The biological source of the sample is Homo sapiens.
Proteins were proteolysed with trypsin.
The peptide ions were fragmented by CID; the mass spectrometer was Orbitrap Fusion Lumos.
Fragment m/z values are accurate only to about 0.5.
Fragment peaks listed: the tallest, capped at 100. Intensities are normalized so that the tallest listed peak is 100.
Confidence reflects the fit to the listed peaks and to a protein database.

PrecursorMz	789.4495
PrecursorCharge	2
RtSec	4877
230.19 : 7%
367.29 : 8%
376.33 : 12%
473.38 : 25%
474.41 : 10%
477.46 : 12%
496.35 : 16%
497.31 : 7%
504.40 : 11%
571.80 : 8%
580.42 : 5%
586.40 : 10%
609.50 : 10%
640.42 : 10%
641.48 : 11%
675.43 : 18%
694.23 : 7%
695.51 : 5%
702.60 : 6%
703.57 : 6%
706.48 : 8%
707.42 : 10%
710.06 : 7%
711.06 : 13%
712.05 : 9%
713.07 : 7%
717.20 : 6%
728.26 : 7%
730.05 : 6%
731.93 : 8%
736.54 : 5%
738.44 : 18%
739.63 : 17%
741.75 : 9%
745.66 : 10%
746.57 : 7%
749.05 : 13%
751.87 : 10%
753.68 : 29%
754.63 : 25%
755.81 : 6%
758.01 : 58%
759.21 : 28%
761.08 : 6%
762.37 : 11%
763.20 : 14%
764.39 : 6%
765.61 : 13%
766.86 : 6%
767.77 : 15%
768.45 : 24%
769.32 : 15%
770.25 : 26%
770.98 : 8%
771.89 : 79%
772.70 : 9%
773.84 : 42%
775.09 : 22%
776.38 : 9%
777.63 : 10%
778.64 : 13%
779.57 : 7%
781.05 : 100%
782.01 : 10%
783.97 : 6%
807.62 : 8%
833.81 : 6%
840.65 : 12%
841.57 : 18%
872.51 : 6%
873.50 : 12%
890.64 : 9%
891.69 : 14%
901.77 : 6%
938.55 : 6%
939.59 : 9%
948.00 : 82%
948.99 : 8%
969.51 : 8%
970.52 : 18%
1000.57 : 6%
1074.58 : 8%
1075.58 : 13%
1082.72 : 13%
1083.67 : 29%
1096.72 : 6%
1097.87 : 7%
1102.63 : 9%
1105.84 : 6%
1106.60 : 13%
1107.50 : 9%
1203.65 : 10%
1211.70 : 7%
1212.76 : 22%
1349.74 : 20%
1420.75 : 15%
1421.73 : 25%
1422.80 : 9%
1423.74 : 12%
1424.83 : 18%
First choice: (tmt)-HEIESLYTK(tmt), almost certain, 99%
Modified residues: a TMT 6/10/11-plex tag on the N-terminus and a TMT 6/10/11-plex tag on K9
Elemental formula: C66[13C]8H118N14[15N]2O21
Precursor error: -1.4 ppm
Explained intensity: 15%
From protein: Serine/threonine-protein kinase WNK1 (WNK1, Q9H4A3)
Precursor neutral mass: 1576.884 Da
Peaks accounted for: 376.33 y1+, 477.46 y2+, 640.42 y3+, 753.68 y4+, 840.65 y5+, 969.51 y6+, 1082.72 y7+, 1211.70 y8+, 367.29 b1+, 496.35 b2+, 609.50 b3+, 738.44 b4+, 938.55 b6+, 736.54 y4-NH3+, 807.62 b5-H2O+, 1083.67 b7-H2O+, 497.31 b2+ isotope